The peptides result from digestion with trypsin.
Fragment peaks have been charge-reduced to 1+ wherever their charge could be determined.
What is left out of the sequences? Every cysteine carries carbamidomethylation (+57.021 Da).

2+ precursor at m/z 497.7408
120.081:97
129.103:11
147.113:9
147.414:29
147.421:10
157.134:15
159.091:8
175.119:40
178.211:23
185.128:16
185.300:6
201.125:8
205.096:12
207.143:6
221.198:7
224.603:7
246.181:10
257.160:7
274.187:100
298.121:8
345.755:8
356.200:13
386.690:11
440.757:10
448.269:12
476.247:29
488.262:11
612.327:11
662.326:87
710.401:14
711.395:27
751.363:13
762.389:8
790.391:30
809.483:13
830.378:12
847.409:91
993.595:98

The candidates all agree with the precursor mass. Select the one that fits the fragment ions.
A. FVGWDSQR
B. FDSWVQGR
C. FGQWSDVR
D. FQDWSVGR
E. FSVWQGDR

Choice C (FGQWSDVR).

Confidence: 0.99
Identified fragments:
imm(F) 120.081
imm(W) 159.091
y1 175.119
b2 205.096
y2-NH3 257.160
y2 274.187
y6-H2O 2+ 386.690
y4 476.247
y5 662.326
y6 790.391
y7-NH3 830.378
y7 847.409